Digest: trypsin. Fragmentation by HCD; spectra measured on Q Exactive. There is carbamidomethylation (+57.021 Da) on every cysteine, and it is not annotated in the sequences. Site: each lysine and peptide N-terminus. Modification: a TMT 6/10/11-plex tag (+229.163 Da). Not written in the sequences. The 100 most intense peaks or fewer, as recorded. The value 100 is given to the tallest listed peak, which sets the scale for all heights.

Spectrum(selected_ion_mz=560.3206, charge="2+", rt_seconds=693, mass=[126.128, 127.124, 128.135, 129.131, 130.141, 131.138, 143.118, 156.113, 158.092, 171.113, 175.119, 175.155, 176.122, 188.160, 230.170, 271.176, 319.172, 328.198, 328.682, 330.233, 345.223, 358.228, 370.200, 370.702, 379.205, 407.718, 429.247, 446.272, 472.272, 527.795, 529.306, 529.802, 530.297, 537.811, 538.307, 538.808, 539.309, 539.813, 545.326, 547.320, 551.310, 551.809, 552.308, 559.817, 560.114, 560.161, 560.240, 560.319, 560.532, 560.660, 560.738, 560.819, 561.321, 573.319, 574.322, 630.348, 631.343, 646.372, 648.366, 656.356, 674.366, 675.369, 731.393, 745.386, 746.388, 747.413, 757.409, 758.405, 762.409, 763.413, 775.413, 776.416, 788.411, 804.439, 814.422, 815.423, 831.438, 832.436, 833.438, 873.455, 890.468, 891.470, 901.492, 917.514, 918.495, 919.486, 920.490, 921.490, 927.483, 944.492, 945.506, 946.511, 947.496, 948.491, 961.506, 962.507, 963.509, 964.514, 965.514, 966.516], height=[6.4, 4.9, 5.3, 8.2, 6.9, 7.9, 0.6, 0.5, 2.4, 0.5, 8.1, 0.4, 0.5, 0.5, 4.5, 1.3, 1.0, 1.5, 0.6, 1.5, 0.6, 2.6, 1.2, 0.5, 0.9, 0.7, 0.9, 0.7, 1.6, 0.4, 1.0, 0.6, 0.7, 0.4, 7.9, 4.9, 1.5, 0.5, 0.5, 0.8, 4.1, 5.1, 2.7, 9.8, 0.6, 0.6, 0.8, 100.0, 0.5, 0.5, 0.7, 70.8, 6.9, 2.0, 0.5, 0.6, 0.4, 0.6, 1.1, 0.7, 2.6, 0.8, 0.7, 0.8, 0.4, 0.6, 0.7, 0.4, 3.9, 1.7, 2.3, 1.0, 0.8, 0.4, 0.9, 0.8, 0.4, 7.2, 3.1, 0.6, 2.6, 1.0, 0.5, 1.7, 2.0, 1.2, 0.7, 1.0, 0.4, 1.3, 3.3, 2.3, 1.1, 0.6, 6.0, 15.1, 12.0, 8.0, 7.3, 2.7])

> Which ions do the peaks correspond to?
126.128 -> reporter | 127.124 -> reporter | 128.135 -> reporter | 129.131 -> reporter | 130.141 -> reporter | 131.138 -> reporter | 143.118 -> internal-GL-CO | 158.092 -> y1-NH3 | 171.113 -> internal-GL | 175.119 -> y1 | 176.122 -> y1 isotope | 230.170 -> tag ion | 271.176 -> y2-NH3 | 328.198 -> y3-NH3 | 330.233 -> a1 | 345.223 -> y3 | 358.228 -> b1 | 429.247 -> y4-NH3 | 446.272 -> y4 | 472.272 -> b2 | 529.306 -> y5-H2O | 530.297 -> y5-NH3 | 545.326 -> a3 | 547.320 -> y5 | 551.310 -> precursor-H2O++ | 551.809 -> precursor-NH3++ | 552.308 -> precursor-NH3++ isotope | 560.319 -> precursor++ | 573.319 -> b3 | 574.322 -> b3 isotope | 631.343 -> y6-NH3 | 646.372 -> a4 | 648.366 -> y6 | 656.356 -> b4-H2O | 674.366 -> b4 | 675.369 -> b4 isotope | 745.386 -> y7-NH3 | 746.388 -> y7-NH3 isotope | 757.409 -> b5-H2O | 762.409 -> y7 | 763.413 -> y7 isotope | 775.413 -> b5 | 776.416 -> b5 isotope | 804.439 -> a6 | 814.422 -> b6-H2O | 815.423 -> b6-H2O isotope | 832.436 -> b6 | 833.438 -> b6 isotope

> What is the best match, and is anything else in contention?
QNTTTGLR
Certainty: very high, 99%

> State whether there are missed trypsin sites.
Missed cleavages: none.

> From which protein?
(thale cress) hypothetical protein (AT9943_LOCUS8433, A0A7G2EF98), residues 435 to 442 (shared; other genes: 3).